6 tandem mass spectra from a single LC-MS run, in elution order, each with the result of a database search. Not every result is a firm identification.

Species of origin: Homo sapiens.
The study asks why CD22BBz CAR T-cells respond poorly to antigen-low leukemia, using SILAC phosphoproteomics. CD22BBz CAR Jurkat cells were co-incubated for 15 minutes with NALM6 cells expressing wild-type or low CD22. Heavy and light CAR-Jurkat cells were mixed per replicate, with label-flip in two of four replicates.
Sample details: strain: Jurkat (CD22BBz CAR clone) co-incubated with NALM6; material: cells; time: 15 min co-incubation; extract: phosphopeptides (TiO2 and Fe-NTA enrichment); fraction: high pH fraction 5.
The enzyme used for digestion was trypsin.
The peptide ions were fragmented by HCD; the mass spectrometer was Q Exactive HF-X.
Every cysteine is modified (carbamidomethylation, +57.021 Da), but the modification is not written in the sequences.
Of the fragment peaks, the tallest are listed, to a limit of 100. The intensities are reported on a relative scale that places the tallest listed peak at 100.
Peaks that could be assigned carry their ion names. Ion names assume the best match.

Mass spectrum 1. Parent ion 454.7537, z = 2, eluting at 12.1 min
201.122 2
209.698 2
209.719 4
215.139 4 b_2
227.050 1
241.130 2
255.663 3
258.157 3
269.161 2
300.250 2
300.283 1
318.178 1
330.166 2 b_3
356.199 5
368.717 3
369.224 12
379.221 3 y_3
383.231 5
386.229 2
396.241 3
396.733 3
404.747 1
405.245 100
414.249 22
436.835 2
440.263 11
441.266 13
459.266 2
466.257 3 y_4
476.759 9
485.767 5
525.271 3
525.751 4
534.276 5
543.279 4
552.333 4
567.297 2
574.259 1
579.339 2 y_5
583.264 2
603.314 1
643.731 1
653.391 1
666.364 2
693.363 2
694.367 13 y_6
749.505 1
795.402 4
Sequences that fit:
#1 TIDLSNNK(+4) (0.65)

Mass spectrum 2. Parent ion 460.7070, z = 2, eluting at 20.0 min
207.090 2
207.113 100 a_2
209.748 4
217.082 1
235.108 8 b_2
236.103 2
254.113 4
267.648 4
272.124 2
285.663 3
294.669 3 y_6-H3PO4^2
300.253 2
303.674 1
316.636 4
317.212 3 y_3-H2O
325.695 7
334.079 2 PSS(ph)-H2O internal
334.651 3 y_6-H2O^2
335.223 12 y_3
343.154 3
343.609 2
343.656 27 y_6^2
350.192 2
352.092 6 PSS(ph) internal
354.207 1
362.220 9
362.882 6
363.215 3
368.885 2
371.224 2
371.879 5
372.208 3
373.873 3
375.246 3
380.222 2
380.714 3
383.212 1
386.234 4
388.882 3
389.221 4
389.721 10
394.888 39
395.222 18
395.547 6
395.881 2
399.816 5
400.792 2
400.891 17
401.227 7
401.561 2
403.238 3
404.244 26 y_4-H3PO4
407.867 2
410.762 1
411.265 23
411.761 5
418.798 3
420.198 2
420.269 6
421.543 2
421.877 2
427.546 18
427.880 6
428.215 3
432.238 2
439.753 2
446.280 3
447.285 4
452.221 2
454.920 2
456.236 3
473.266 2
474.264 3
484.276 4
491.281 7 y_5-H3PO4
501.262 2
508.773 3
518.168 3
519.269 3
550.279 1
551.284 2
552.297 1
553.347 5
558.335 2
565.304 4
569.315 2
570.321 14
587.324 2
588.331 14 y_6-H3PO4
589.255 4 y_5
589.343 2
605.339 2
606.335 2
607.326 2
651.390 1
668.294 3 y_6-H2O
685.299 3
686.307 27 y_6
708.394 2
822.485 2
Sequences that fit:
#1 SFPSS(ph)PSK(+4) (0.90)
#2 SFPS(ph)SPSK(+4) (0.05)
The fragments leave the site open.
Calculated monoisotopic mass: 919.3990 Da | Precursor mass error: +0.5 ppm | Residues the ladder does not order: S1-F2, S4-S5, P6-K8

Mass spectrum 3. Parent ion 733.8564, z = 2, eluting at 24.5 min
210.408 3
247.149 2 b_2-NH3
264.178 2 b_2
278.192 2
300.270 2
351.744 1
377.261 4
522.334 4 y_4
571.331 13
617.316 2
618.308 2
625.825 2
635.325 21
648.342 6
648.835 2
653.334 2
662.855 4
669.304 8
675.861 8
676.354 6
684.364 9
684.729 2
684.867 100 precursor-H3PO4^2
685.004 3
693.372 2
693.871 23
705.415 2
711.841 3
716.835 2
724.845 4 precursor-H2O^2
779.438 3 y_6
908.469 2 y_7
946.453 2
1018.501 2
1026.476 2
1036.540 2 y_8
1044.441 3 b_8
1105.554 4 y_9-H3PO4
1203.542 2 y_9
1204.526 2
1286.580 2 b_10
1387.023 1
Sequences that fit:
#1 TR(+6)S(ph)QEQEVLER(+6) (0.90)
Calculated monoisotopic mass: 1465.6965 Da | Precursor mass error: +1.2 ppm | Residues the ladder does not order: T1-R2, Q6-E7, L9-E10

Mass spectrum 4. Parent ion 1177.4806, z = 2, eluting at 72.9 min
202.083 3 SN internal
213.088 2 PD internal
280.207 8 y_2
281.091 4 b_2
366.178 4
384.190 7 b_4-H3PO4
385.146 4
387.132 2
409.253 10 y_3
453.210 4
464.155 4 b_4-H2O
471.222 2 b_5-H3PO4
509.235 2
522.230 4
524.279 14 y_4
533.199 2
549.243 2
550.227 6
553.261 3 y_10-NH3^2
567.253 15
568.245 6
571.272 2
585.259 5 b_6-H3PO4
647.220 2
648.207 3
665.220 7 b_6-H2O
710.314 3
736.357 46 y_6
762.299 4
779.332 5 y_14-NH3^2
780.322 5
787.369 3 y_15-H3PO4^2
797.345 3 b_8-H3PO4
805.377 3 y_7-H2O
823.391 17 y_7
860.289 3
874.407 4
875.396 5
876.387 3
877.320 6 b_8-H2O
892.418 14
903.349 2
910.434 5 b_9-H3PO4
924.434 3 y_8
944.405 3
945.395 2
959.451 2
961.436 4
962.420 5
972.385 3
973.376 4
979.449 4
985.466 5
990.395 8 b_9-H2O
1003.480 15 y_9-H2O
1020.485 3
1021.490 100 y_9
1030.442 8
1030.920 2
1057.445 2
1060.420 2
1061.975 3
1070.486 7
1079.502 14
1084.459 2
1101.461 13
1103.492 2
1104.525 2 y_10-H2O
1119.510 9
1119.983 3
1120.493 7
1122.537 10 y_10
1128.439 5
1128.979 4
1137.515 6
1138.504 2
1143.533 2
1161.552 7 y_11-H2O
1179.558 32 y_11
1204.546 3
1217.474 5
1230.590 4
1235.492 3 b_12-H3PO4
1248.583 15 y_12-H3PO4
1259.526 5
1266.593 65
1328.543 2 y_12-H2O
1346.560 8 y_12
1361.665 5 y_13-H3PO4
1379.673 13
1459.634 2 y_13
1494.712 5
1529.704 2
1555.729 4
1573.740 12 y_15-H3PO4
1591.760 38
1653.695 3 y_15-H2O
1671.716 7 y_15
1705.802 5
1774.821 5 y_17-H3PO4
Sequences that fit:
#1 S(ph)LSNSNPDIS(ph)GTPTSPDDEVR(+6) (0.65)
#2 S(ph)LSNSNPDISGT(ph)PTSPDDEVR(+6) (0.10)
#3 S(ph)LSNS(ph)NPDISGTPTSPDDEVR(+6) (0.10)
#4 SLS(ph)NSNPDIS(ph)GTPTSPDDEVR(+6) (0.05)
The fragments leave the site open.

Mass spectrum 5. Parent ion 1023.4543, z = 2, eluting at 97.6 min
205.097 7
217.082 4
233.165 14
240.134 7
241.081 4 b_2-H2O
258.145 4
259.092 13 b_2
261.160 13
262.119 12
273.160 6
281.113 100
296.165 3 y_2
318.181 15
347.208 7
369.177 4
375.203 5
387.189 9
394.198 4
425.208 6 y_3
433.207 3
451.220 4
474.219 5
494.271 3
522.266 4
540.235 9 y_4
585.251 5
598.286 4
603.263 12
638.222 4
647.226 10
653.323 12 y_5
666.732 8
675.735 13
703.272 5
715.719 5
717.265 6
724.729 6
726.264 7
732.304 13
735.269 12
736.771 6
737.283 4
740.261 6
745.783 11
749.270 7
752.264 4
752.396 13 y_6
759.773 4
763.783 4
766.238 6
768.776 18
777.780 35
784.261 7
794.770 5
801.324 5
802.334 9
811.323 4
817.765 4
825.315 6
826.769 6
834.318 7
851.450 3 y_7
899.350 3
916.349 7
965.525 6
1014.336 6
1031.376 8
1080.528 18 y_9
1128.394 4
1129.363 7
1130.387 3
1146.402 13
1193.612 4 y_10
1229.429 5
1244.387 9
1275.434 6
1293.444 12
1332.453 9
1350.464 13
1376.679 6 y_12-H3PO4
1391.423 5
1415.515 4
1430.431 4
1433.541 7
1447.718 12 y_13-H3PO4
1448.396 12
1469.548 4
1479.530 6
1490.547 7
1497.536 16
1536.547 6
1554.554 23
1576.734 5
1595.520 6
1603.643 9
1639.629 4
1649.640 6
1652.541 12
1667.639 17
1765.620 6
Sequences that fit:
#1 EEIEAS(ph)NIDNVVLDEDR(+6) (0.90)
Calculated monoisotopic mass: 2044.8934 Da | Precursor mass error: +0.3 ppm | Residues the ladder does not order: I3-N7, D9-N10, D16-R17

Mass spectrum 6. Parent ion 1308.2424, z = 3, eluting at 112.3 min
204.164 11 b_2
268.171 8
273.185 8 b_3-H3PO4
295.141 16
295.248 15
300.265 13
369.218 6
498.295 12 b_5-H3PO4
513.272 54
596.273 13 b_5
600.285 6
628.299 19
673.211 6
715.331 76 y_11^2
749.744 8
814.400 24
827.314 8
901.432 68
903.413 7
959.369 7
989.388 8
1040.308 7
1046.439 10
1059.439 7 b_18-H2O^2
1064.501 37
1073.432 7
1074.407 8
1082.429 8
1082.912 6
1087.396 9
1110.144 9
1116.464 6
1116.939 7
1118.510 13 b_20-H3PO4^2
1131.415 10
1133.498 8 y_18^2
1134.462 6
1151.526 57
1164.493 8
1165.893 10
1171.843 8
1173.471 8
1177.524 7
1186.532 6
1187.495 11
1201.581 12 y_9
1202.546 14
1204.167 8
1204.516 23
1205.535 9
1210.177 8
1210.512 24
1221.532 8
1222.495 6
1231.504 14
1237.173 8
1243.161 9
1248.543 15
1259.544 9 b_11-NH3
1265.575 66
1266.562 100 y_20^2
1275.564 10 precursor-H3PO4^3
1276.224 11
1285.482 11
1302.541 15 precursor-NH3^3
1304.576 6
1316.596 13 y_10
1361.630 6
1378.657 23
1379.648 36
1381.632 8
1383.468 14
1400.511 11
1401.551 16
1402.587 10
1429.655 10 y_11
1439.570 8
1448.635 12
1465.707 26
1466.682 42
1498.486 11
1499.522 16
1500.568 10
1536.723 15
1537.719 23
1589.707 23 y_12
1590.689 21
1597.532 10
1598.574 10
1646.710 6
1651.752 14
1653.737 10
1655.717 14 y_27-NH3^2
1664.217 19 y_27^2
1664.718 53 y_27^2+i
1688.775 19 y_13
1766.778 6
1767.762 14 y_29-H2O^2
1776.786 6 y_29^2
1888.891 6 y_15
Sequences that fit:
#1 AK(+4)S(ph)PQPPVEEEDEHFDDTVVCLDTYNCDLHFK(+4) (0.90)
Calculated monoisotopic mass: 3921.6991 Da | Precursor mass error: +1.6 ppm | Residues the ladder does not order: A1-K2, P4-Q5, P6-D12, E13-H14, F15-D17, T18-V19, T24-K32